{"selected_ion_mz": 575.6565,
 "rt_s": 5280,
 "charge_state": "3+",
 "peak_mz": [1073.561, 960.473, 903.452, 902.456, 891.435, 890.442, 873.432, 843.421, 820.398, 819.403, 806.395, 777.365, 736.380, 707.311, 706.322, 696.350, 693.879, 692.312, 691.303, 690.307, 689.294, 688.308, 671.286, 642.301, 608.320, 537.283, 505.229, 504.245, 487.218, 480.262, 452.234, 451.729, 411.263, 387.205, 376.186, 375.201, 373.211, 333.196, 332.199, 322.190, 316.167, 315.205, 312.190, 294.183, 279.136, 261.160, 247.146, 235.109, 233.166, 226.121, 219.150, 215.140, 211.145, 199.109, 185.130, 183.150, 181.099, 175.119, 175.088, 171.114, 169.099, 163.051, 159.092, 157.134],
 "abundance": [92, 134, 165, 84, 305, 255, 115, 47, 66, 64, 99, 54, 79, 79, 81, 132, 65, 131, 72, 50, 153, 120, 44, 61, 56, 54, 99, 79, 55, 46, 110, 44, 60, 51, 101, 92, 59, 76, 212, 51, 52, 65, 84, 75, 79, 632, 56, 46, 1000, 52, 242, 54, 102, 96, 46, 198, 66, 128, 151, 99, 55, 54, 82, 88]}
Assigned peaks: y8 960.47; y1 175.12; y7 873.43; y9 1073.56; y6 736.38; y3 333.20; y12 2+ 693.88; y5 608.32; y9 2+ 537.28; y3-NH3 316.17; y4 480.26
Match: AGIPTLVLSHQQFASR [90%]
Molecular formula: C77H125N23O22
Monoisotopic mass: 1723.9370 Da
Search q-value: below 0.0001
Protein match: Trifunctional purine biosynthetic protein adenosine-3 (A0A8R1WJ54)
Protein positions: 1212-1227
Measured neutral mass: 1723.948 Da

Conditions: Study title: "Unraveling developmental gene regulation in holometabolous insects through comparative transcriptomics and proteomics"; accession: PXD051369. Organism: Bombyx mori. Sample conditions: material: whole animal; time: egg, freshly laid (white); stage: egg. Digestion was done with trypsin. Data were collected with HCD fragmentation on Orbitrap Exploris 480.